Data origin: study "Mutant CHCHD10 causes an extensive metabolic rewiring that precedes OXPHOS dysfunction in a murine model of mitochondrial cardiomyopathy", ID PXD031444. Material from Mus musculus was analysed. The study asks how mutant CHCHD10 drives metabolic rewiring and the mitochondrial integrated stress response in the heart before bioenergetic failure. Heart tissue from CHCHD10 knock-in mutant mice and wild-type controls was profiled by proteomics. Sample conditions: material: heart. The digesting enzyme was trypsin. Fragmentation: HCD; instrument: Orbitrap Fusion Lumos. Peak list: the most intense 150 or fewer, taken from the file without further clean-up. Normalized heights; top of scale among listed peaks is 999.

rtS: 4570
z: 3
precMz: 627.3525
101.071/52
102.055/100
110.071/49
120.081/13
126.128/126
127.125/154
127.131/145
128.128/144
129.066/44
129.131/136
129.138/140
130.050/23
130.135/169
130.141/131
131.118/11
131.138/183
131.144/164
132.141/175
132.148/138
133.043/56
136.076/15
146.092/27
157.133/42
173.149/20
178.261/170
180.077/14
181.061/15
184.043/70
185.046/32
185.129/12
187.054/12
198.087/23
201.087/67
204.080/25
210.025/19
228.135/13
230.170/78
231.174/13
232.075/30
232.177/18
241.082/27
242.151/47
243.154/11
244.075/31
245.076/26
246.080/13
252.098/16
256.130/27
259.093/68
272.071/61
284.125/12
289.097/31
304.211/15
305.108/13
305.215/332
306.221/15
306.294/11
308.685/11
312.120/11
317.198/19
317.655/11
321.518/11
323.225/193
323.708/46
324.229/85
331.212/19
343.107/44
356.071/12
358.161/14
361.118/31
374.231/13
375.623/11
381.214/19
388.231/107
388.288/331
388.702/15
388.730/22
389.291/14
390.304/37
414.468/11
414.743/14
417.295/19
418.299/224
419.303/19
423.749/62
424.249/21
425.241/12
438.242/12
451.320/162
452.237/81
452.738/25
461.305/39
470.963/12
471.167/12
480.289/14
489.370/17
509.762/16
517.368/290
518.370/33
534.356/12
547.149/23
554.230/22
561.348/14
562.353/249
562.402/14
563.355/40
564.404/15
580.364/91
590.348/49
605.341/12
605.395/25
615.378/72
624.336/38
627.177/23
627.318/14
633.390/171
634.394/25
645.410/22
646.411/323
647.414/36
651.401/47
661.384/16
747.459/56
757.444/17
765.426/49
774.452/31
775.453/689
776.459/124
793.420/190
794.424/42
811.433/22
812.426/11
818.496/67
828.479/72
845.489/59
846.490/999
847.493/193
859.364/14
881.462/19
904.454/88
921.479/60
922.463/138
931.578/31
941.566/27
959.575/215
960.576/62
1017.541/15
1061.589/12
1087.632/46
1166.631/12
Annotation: nothing assigned
Likeliest peptide: unidentified